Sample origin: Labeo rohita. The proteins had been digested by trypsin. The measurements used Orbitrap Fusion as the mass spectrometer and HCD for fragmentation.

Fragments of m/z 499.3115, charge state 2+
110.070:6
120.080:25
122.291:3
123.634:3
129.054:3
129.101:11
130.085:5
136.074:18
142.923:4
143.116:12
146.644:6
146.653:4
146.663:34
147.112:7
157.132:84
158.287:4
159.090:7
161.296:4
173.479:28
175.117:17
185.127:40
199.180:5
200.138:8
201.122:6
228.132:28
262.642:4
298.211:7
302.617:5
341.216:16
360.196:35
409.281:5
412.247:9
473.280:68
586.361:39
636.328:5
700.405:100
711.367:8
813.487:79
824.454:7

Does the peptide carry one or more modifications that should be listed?
Negative.

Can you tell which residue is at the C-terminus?
Arginine, written R.

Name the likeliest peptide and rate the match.
AIINILANR
Conf.: 99%
Could also be: none

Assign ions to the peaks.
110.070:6 unassigned
120.080:25 unassigned
122.291:3 unassigned
123.634:3 unassigned
129.054:3 unassigned
129.101:11 unassigned
130.085:5 unassigned
136.074:18 unassigned
142.923:4 unassigned
143.116:12 unassigned
146.644:6 unassigned
146.653:4 unassigned
146.663:34 unassigned
147.112:7 unassigned
157.132:84 a2
158.287:4 unassigned
159.090:7 unassigned
161.296:4 unassigned
173.479:28 unassigned
175.117:17 y1
185.127:40 b2
199.180:5 unassigned
200.138:8 internal IN-CO
201.122:6 unassigned
228.132:28 internal IN
262.642:4 unassigned
298.211:7 b3
302.617:5 unassigned
341.216:16 internal IIN
360.196:35 y3
409.281:5 unassigned
412.247:9 unassigned
473.280:68 y4
586.361:39 y5
636.328:5 unassigned
700.405:100 y6
711.367:8 unassigned
813.487:79 y7
824.454:7 unassigned

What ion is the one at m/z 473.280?
At m/z 473.280 the ion is y4, which denotes the last 4 residues (LANR), charge 1+.

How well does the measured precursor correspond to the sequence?
From the calculated m/z, 499.3113, an error of +0.4 ppm follows.